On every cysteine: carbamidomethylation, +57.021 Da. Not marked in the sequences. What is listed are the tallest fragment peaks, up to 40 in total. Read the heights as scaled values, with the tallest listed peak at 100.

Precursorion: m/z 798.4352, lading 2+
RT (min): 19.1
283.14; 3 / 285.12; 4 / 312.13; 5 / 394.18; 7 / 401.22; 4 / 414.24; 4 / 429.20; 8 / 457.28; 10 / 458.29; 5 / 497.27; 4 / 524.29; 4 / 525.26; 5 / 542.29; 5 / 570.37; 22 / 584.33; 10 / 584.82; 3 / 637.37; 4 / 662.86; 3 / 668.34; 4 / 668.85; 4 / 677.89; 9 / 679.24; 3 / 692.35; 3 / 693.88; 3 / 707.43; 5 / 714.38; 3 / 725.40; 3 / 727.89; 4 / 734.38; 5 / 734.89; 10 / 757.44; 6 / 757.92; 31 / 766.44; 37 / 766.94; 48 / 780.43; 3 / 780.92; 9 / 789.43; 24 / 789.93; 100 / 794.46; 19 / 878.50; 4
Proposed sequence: QGGSVILM(ox)SHLGRPK
Assignment confidence: 90%
Modifications: oxidation on M8
Calculated mass: 1594.8613 Da
Precursor error: -3.4 ppm
Share of listed intensity explained: 70%
Bonds covered: 6 of 14
Annotated peaks: precursor-NH3++ = 789.93; precursor-CH4SO++ 13C = 766.94; precursor-CH4SO++ = 766.44; precursor-H2O++ = 789.43; y5+ = 570.37; y7+ = 794.46; y10++ = 584.33; y4+ = 457.28; b5+ = 429.20; b6+ = 542.29; y6+ = 707.43; b6-NH3+ = 525.26; b4-H2O+ = 312.13; b13-NH3++ = 668.34; b7-H2O+ = 637.37; a5+ = 401.22; y14-H2O++ = 725.40

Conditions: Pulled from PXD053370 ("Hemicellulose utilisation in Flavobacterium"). Species sampled: Flavobacterium sp. F52. Conditions of this sample: material: whole cells; medium: minimal A medium with glucose. The peptides result from digestion with trypsin. The experiment used Orbitrap Fusion as its mass spectrometer.